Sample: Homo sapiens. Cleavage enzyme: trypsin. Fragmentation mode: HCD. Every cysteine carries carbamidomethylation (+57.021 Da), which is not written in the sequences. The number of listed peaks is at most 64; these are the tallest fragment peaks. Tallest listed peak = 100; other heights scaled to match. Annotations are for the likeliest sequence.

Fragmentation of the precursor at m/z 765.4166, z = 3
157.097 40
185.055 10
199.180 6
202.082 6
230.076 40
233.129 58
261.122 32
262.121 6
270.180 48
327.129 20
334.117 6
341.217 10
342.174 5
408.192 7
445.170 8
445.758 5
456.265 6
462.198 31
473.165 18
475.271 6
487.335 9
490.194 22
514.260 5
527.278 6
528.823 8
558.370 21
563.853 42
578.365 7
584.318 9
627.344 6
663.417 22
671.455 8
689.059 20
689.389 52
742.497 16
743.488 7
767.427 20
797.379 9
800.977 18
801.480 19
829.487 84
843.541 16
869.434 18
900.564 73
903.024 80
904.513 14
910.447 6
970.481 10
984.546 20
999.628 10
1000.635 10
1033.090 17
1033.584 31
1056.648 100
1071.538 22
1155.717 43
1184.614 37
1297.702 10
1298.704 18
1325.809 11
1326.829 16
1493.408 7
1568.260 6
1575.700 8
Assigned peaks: 487.335 (y4), 558.370 (y5), 671.455 (y6), 742.497 (y7), 843.541 (y8), 900.564 (y9), 999.628 (y10), 1056.648 (y11), 528.823 (y11++), 1155.717 (y12), 578.365 (y12++), 1325.809 (y14), 663.417 (y14++), 800.977 (y17++), 829.487 (y18++), 903.024 (y19++), 984.546 (y20++), 1033.090 (y21++), 689.059 (y21+++), 230.076 (b2), 327.129 (b3), 490.194 (b4), 473.165 (b4-NH3), 202.082 (a2), 462.198 (a4), 157.097 (int. VG), 233.129 (int. PY-CO), 261.122 (int. PY), 262.121 (int. GFG), 270.180 (int. GLV), 408.192 (int. PYF), 801.480 (y17++ 13C), 1000.635 (y10 13C), 1033.584 (y21++ 13C)
What it could be: {"DNPYFGAGFGLVGVGTALALARK": "99%"}
Chemical formula: C106H164N28O29
Explained intensity: 71%
Cleavages seen: 15 of 22
Organism: Homo sapiens
Precursor neutral mass: 2293.228 Da
Residues the ladder does not order: D1-N2, A7-F9, G10-L11, L20-K23